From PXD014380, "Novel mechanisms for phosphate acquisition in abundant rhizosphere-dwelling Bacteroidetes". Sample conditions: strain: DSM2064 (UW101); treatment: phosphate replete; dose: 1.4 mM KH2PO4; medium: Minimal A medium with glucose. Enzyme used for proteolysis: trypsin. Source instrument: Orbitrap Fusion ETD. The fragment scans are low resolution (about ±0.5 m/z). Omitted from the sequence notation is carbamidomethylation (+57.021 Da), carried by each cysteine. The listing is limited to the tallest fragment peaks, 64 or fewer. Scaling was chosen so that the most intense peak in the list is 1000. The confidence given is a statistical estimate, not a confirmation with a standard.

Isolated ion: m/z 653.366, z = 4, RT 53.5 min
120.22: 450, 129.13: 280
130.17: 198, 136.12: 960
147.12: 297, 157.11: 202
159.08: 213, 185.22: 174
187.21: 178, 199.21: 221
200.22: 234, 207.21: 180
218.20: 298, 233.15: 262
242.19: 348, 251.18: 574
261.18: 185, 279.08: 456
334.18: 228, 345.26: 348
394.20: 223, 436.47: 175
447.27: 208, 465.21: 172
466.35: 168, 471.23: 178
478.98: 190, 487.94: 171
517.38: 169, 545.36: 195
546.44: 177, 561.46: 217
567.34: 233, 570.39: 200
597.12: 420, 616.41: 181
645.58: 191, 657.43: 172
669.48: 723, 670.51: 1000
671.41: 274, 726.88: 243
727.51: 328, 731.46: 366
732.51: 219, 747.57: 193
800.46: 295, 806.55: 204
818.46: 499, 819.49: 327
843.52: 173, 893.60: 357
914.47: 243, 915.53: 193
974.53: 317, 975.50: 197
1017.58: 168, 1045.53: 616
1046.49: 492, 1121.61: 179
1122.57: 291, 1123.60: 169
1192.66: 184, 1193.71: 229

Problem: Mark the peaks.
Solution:
120.22 immonium F
129.13 y1-H2O
147.12 y1
200.22 y2-H2O
218.20 y2
251.18 y5²⁺
447.27 y9²⁺ or y13³⁺
487.94 b9²⁺
517.38 a4
545.36 b4
561.46 y11²⁺
597.12 y12²⁺
616.41 b5
669.48 y7
670.51 y13²⁺
726.88 y14²⁺
731.46 b6
732.51 b6 iso1
800.46 b7-H2O
806.55 y8
818.46 b7
819.49 b7 iso1
893.60 y9
974.53 b9
975.50 b9 iso1
1017.58 a10
1045.53 b10
1046.49 b10 iso1
1121.61 y11
1192.66 y12

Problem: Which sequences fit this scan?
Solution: FRQIADSVGAILFADISHPAGLIAK (very high, 99%)

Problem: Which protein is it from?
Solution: Serine hydroxymethyltransferase (glyA, A0A444W036, Flavobacterium anhuiense), residues 179 to 203.

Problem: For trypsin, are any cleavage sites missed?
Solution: The missed-cleavage count is 1, with no cut after R2.